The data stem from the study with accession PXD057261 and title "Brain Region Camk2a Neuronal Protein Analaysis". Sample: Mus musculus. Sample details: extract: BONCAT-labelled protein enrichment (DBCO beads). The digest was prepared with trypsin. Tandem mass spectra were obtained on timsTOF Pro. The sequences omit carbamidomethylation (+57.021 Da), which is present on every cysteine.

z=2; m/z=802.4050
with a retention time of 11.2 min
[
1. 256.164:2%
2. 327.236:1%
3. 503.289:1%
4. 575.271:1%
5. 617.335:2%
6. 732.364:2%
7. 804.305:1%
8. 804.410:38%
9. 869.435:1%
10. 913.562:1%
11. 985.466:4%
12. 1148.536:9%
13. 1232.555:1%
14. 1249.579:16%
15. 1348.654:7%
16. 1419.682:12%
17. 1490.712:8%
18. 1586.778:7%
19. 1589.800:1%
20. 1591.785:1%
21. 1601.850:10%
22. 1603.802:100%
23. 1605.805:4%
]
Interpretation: LAAVTYN[-17.0265]GVDNNKNK (70%)
Measured neutral mass: 1602.795 Da
Peak annotations:
- precursor, 1603.80
- y11, 1249.58
- y13, 1419.68
- y10, 1148.54
- y14, 1490.71
- y12, 1348.65
- y9, 985.47
- b3, 256.16
- y5, 617.34
- y6, 732.36
- y4, 503.29
- y11-NH3, 1232.56